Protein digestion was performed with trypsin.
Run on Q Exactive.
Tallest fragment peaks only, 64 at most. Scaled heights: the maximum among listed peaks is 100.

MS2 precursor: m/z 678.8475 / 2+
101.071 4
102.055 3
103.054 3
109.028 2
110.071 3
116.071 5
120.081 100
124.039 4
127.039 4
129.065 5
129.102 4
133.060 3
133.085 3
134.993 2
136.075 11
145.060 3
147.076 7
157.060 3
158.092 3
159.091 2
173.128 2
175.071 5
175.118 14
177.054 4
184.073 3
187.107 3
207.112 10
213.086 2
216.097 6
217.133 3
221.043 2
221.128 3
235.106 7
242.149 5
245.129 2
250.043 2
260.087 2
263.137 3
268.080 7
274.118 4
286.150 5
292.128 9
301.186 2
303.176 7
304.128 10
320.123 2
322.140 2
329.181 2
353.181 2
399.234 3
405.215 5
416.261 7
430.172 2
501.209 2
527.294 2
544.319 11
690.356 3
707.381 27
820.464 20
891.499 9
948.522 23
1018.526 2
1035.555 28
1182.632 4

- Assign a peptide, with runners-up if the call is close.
  1) SSFSGALYQLQR, probability 0.99

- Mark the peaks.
  Imm-Q 101.071, Imm-F 120.081, int. GA 129.065, Imm-Y 136.075, int. SG 145.060, a2 147.076, b2-H2O 157.060, y1-NH3 158.092, b2 175.071, y1 175.118, int. SF-CO 207.112, int. SGA 216.097, int. SF 235.106, int. QL 242.149, y2-NH3 286.150, int. YQ 292.128, y2 303.176, b3-H2O 304.128, b3 322.140, int. SGAL 329.181, y3-NH3 399.234, int. LYQ 405.215, y3 416.261, y4-NH3 527.294, y4 544.319, y5-NH3 690.356, y5 707.381, y6 820.464, y7 891.499, y8 948.522, y9-NH3 1018.526, y9 1035.555, y10 1182.632

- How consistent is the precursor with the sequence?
  Compared with the calculated m/z (678.8490), the error amounts to -2.1 ppm.

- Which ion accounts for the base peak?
  m/z 120.081 is assigned as Imm-F, that is, the immonium ion of phenylalanine.

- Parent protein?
  Alpha-L-arabinofuranosidase B (abfB, P42255), residues 43 to 54 (shared; other genes: 2).